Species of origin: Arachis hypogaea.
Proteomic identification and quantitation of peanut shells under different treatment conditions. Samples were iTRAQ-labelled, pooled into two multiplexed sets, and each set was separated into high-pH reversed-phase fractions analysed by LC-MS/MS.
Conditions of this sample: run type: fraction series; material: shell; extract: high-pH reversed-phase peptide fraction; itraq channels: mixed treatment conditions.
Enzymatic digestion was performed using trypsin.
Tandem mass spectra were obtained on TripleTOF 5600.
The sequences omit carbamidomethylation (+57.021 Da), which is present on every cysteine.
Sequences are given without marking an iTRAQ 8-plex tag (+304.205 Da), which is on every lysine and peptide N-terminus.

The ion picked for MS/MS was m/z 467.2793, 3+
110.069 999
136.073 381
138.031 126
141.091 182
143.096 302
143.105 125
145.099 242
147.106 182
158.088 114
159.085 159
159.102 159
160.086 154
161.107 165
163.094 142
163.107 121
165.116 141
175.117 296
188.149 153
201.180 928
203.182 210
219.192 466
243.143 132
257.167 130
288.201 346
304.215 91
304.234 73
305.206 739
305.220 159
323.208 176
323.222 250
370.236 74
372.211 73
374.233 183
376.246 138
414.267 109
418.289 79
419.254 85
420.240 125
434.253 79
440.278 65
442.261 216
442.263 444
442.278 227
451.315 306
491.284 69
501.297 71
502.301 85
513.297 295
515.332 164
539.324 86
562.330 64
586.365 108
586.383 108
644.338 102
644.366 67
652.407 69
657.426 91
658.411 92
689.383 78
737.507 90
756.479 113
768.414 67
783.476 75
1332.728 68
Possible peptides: {"HAMVAAGALVR": "99%"}
Chemical formula: C54[13C]7H106N19[15N]O15S; Error: +6.3 ppm; Matched intensity: 18%; Cleavages seen: 6 of 10
Explained peaks:
110.069 999 H immonium
136.073 381 n/a
138.031 126 n/a
141.091 182 n/a
143.096 302 n/a
143.105 125 n/a
145.099 242 n/a
147.106 182 n/a
158.088 114 n/a
159.085 159 n/a
159.102 159 n/a
160.086 154 n/a
161.107 165 n/a
163.094 142 n/a
163.107 121 n/a
165.116 141 n/a
175.117 296 y1+
188.149 153 n/a
201.180 928 n/a
203.182 210 n/a
219.192 466 n/a
243.143 132 n/a
257.167 130 n/a
288.201 346 n/a
304.215 91 n/a
304.234 73 n/a
305.206 739 n/a
305.220 159 n/a
323.208 176 n/a
323.222 250 n/a
370.236 74 n/a
372.211 73 b4++
374.233 183 n/a
376.246 138 n/a
414.267 109 n/a
418.289 79 n/a
419.254 85 n/a
420.240 125 n/a
434.253 79 b6-H2O++
440.278 65 n/a
442.261 216 n/a
442.263 444 n/a
442.278 227 b1+
451.315 306 n/a
491.284 69 n/a
501.297 71 n/a
502.301 85 n/a
513.297 295 n/a
515.332 164 y5+
539.324 86 n/a
562.330 64 n/a
586.365 108 y6+
586.383 108 n/a
644.338 102 b3+
644.366 67 n/a
652.407 69 n/a
657.426 91 n/a
658.411 92 n/a
689.383 78 n/a
737.507 90 n/a
756.479 113 y8+
768.414 67 n/a
783.476 75 n/a
1332.728 68 n/a